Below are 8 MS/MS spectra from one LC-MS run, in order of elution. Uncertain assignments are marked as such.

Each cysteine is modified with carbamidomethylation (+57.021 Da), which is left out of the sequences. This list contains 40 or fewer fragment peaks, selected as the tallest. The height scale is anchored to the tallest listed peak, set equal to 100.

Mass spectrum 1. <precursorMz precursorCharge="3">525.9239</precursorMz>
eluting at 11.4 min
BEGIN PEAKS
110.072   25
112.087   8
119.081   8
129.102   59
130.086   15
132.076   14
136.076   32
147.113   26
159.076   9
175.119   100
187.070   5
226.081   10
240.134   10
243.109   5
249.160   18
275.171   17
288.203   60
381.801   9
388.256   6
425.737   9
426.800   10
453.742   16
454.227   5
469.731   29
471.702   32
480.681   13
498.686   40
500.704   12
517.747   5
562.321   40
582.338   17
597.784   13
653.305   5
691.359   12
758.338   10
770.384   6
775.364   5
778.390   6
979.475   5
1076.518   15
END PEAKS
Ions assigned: 147.113 y1 +K | 275.171 y3 +GA | 388.256 y4 +L | 562.321 y6 +SS | 691.359 y7 +E | 778.390 y8 +S | 979.475 y10 +SN | 1076.518 y11 +P | 243.109 b2 +NQ | 129.102 y1-H2O | 130.086 y1-NH3 | 226.081 b2-NH3
Candidates, best first: {"NQEKPSNSESSLGAK": "99%"}
Precursor mass error: -2.4 ppm
Source protein: Nuclear speckle splicing regulatory protein 1 (NSRP1, Q9H0G5)
Neutral mass: 1574.750 Da
Order not shown by the fragments: N1-Q2, E3-K4, S6-N7, G13-A14

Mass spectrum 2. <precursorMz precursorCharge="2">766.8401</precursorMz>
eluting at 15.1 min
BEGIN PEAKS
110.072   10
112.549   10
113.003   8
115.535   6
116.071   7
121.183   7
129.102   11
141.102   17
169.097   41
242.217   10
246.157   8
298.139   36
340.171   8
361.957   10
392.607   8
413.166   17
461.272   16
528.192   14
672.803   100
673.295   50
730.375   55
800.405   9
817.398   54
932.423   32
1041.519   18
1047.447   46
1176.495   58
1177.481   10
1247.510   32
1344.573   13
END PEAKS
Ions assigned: 461.272 y4 | 730.375 y7 +PGD | 817.398 y8 +S | 932.423 y9 +D | 1047.447 y10 +D | 1176.495 y11 +E | 1247.510 y12 +A | 1344.573 y13 +P | 672.803 y13^2 | 129.102 y1-H2O | 141.102 int(PA-CO) | 169.097 int(PA) | 298.139 int(PAE) | 413.166 int(PAED) | 528.192 int(PAEDD)
Candidates, best first: {"STPAEDDSPGDSQVK": "99%"}
Precursor mass error: +1.2 ppm
Source protein: Isoform 4 of LIM domain and actin-binding protein 1 (LIMA1, Q9UHB6-4)
Neutral mass: 1531.666 Da
Order not shown by the fragments: S1-T2, P9-D11, S12-K15

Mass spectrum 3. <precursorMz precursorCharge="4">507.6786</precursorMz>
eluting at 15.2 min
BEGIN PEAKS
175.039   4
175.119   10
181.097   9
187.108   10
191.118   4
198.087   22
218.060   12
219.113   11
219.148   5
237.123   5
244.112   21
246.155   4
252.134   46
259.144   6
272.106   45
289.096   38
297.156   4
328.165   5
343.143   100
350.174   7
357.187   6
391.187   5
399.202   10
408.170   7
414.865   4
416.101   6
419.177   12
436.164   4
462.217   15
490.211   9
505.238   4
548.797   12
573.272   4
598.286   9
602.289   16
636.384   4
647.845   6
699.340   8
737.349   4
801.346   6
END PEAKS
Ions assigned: -
Candidates, best first: not identified
Neutral mass: 2026.685 Da

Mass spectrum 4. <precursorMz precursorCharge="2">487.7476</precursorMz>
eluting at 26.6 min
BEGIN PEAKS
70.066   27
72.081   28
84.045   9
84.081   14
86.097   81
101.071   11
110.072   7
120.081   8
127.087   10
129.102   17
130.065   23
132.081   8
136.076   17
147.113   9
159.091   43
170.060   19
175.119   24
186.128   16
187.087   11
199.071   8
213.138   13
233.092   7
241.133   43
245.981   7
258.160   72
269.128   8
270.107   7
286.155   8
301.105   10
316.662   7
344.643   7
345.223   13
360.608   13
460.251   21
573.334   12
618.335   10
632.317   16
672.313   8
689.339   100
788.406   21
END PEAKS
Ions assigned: -
Candidates, best first: unassigned
Neutral mass: 973.481 Da

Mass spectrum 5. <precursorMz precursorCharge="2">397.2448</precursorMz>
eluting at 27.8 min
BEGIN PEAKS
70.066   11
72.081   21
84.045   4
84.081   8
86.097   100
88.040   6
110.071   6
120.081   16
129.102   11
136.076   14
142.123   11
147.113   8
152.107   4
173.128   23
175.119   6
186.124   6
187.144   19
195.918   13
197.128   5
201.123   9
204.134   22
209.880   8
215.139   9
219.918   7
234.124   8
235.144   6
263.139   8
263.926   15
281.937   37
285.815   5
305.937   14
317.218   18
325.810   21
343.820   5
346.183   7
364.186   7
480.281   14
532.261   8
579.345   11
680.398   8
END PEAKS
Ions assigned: 147.113 y1 +K | 204.134 y2 +G | 317.218 y3 +L | 480.281 y4 +Y | 579.345 y5 +V | 680.398 y6 +T | 215.139 b2 +LT | 129.102 y1-H2O | 186.124 y2-H2O | 197.128 b2-H2O | 187.144 a2 | 173.128 int(TV-CO) | 201.123 int(TV) | 235.144 int(VY-CO) | 263.139 int(VY) | 364.186 int(TVY) | 72.081 V immonium | 84.081 K-NH3 immonium | 86.097 L/I immonium | 136.076 Y immonium
Candidates, best first: {"LTVYLGK": "95%"}
Precursor mass error: +0.6 ppm
Neutral mass: 792.475 Da
Order not shown by the fragments: none

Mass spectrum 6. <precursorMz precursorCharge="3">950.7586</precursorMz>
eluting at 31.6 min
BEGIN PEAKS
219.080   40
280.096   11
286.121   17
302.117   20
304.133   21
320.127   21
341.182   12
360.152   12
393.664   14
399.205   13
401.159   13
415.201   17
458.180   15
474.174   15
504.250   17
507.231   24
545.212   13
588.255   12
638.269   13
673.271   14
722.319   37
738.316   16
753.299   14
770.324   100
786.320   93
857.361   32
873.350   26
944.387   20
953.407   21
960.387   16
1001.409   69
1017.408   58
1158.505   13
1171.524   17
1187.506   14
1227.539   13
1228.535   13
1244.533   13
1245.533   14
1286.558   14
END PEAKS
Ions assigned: -
Candidates, best first: unidentified
Neutral mass: 2849.254 Da

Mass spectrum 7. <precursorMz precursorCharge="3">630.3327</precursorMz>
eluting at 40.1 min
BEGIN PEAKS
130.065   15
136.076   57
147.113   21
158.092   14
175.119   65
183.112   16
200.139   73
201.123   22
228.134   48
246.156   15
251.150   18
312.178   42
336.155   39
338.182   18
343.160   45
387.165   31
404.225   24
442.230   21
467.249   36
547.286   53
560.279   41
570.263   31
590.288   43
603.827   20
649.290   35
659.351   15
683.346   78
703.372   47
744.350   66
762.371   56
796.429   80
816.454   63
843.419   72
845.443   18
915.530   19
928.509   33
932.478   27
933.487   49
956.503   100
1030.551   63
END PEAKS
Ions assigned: 175.119 y1 +R | 312.178 y2 +H | 570.263 y4 +EE | 683.346 y5 +I | 796.429 y6 +L | 933.487 y7 +H | 467.249 y7^2 | 744.350 b6 | 843.419 b7 +V | 956.503 b8 +I | 547.286 b9^2 +H | 603.827 b10^2 +L | 158.092 y1-NH3 | 928.509 a8 | 251.150 int(IH)
Candidates, best first: {"TRDELEVIHLIEEHR": "99%"}
Precursor mass error: -2.1 ppm
Source protein: RNA-binding protein RO60 (RO60, P10155)
Neutral mass: 1887.976 Da
Order not shown by the fragments: T1-E6

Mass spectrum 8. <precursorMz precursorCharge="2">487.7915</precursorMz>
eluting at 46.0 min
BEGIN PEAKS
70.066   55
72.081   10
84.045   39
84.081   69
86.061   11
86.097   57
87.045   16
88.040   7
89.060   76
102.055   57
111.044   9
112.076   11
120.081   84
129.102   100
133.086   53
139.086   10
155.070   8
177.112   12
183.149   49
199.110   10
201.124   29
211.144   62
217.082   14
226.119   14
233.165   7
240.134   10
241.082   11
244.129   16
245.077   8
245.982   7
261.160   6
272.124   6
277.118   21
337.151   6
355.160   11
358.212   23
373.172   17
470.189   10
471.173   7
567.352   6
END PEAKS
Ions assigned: -
Candidates, best first: unknown
Neutral mass: 973.568 Da

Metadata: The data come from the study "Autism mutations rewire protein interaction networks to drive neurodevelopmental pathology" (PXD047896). The biological source of the sample is Homo sapiens. The sample: method: Orbitrap Fusion Lumos, label-free. Proteins were proteolysed with trypsin. Note that fragmentation was by HCD.